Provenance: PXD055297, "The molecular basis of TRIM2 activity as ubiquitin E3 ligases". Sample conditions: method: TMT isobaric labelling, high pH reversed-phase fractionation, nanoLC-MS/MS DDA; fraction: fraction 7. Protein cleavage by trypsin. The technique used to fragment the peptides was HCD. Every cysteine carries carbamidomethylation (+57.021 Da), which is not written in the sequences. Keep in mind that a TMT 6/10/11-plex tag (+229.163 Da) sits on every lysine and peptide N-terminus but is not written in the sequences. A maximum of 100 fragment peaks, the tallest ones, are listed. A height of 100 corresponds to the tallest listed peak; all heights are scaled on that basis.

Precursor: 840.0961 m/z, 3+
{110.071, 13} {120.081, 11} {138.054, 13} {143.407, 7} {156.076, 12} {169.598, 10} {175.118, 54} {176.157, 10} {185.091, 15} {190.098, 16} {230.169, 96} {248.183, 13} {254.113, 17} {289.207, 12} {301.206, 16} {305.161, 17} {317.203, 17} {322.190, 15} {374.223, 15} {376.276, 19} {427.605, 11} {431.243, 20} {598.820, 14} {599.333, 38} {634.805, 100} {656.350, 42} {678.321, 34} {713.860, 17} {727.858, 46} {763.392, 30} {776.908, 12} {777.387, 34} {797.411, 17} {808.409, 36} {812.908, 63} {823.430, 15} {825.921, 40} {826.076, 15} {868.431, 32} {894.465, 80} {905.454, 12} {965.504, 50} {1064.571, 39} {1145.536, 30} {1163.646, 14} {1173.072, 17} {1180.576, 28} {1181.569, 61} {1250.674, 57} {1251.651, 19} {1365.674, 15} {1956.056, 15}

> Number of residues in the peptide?
The peptide is 23 residues long.

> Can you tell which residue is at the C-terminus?
R, arginine.

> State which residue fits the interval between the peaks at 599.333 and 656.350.
Gap 57.017: glycine (G), residue mass 57.021.

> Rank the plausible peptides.
SGGPAGPDREDSVVAPSSTTVFR
Match probability: 99%
Alternative assignments: n/a

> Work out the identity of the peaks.
Imm-F (120.081) | y1+ (175.118) | int. PS (185.091) | cleaved tag (230.169) | a1+ (289.207) | y2-NH3+ (305.161) | b1+ (317.203) | y2+ (322.190) | b2+ (374.223) | b3+ (431.243) | b5+ (599.333) | b11++ (634.805) | b6+ (656.350) | b12++ (678.321) | b13++ (727.858) | b14++ (777.387) | y7+ (797.411) | b15++ (812.908) | y15++ (825.921) | b8+ (868.431) | y8+ (894.465) | y9+ (965.504) | y10+ (1064.571) | y11+ (1163.646) | y12+ (1250.674)